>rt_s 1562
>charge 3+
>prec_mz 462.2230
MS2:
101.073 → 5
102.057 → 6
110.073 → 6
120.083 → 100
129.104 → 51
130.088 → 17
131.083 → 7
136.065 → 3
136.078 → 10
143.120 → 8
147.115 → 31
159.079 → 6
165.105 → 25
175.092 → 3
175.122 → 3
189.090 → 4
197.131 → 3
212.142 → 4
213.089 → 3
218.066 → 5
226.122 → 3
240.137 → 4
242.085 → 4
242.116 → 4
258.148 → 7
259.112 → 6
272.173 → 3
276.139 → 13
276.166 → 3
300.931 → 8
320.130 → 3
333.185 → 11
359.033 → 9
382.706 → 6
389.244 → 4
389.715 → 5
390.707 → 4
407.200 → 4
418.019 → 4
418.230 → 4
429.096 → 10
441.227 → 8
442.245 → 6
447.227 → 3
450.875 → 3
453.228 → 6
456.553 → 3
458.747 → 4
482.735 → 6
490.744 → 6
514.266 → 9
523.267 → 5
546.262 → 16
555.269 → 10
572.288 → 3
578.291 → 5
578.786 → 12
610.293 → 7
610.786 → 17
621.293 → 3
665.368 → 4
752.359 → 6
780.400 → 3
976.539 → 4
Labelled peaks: 147.115 (y1), 389.244 (y3), 389.715 (y6++), 447.227 (y7++), 490.744 (y8++), 555.269 (y9++), 276.139 (b2), 129.104 (y1-H2O), 130.088 (y1-NH3), 258.148 (y2-H2O), 458.747 (y8-CH4SO++), 523.267 (y9-CH4SO++), 546.262 (y9-H2O++), 610.293 (y10-H2O++), 610.786 (y10-NH3++), 259.112 (b2-NH3), 456.553 (precursor-NH3+++), 101.073 (imm Q), 102.057 (imm E), 120.083 (imm F)
Peptide candidates:
  FQESDM[Oxidation]NKIEK [0.99]
Modifications: oxidation on M6; Calculated mass: 1383.6340 Da; Share of listed intensity explained: 56%; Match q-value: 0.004; Observed mass: 1383.647 Da; Order taken from the database: F1-Q2, M6-K8, I9-E10

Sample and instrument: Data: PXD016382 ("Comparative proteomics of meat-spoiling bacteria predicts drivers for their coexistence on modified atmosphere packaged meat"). Sample details: material: bacterial cells; medium: meat simulation medium; time: exponential growth phase. Digested with trypsin. Instrument and fragmentation method: Q Exactive HF-X, HCD.